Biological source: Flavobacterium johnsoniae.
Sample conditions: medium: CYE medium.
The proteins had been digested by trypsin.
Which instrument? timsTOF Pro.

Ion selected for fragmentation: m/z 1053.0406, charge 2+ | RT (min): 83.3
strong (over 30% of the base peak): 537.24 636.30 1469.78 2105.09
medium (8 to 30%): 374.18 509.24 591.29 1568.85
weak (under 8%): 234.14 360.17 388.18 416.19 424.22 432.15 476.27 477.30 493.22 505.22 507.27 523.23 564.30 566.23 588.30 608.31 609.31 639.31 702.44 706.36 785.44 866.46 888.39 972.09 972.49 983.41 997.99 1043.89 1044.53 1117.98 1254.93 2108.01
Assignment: MELYVPENIAQDIIEISK
Probability correct: 45%
Other contenders: MEIYVPENIAQDIIEISK (prob. 45%)
Observed mass: 2104.067 Da
Fragment assignments under the best match: prec 2105.09 | b5 636.30 | y13 1469.78 | b4 537.24 | b3 374.18 | a4 509.24 | y14 1568.85 | a5 608.31 | y4 476.27 | prec-NH3²⁺ 1044.53 | y15²⁺ 866.46 | y6 702.44